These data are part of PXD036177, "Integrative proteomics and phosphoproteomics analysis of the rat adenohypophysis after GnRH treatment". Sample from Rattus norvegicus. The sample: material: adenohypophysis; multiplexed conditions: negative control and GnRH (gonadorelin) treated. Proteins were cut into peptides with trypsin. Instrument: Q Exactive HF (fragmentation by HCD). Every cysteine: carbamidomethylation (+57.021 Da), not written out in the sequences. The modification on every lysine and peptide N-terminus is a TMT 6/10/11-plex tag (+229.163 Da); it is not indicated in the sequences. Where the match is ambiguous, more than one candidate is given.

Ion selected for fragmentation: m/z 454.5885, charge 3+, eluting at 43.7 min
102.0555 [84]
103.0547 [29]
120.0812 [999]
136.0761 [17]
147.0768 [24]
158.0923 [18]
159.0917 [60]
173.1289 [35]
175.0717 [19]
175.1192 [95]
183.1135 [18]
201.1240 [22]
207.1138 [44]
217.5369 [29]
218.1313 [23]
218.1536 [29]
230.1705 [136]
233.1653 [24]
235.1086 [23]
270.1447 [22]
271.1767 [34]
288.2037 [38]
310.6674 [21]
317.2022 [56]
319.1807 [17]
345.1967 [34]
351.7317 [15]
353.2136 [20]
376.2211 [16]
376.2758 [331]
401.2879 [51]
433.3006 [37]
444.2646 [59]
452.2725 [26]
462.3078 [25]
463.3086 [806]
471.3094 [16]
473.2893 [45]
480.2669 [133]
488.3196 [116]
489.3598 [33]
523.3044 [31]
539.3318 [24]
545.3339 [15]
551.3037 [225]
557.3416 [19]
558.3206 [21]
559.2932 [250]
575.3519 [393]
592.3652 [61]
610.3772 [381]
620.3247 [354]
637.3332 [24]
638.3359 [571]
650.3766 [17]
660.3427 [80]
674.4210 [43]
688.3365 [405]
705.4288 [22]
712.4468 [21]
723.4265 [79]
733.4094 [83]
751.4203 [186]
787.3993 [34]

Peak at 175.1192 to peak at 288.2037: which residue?
The observed gap, 113.0845, agrees with the residue mass of leucine or isoleucine (L/I), 113.0841.

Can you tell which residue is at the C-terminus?
Arginine, symbol R.

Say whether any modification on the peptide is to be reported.
No reportable modification.

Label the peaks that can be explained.
* 102.0555 = imm E
* 158.0923 = y1-NH3
* 175.1192 = y1
* 230.1705 = intact tag
* 271.1767 = y2-NH3
* 288.2037 = y2
* 317.2022 = a1
* 345.1967 = b1
* 401.2879 = y3
* 444.2646 = b2
* 488.3196 = y4
* 557.3416 = y5-H2O
* 558.3206 = y5-NH3
* 559.2932 = b3
* 575.3519 = y5
* 660.3427 = a4
* 674.4210 = y6
* 688.3365 = b4
* 787.3993 = b5

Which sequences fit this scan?
DVDEVSSLLR
Confidence in the match: confident, 99%
Likely interfering peptide: SYASLFSK, 3+, precursor 454.27. Ions: y1 376.2758, y2 463.3086, b2 480.2669, b3 551.3037, y3 610.3772, b4 638.3359, b5 751.4203